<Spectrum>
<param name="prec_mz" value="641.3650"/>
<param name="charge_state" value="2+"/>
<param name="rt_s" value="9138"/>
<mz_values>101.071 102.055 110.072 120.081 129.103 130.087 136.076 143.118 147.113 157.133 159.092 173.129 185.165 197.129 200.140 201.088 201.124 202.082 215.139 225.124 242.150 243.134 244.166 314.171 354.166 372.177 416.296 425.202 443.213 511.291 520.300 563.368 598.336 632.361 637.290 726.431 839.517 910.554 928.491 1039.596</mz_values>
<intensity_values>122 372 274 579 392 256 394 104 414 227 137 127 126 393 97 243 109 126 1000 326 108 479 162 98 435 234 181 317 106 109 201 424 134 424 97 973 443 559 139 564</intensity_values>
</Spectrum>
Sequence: ELEALYFLRK (prob. 99%)
Modifications: none; Calculated monoisotopic mass: 1280.7129 Da; Precursor error: +2.0 ppm; From protein: Electron transfer flavoprotein regulatory factor 1 (ETFRF1, Q6IPR1); Position in protein: 65-74; Taxon: Homo sapiens; Precursor neutral mass: 1280.715 Da
Peaks accounted for: 215.139 a2, 726.431 y5, 120.081 Imm-F, 1039.596 y8, 910.554 y7, 243.134 b2, 839.517 y6, 354.166 b3-H2O, 632.361 parent-H2O²⁺, 563.368 y4, 147.113 y1, 136.076 Imm-Y, 129.103 y1-H2O, 102.055 a1, 225.124 b2-H2O, 425.202 b4-H2O, 130.087 y1-NH3, 201.088 internal EA, 372.177 b3, 520.300 y8²⁺, 416.296 y3, 511.291 y8-H2O²⁺, 443.213 b4, 314.171 internal LEA

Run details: Species of origin: Homo sapiens. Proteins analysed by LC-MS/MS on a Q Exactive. Sample details: method: Q Exactive, LC-MS/MS. The peptides result from digestion with trypsin. Acquired with HCD fragmentation.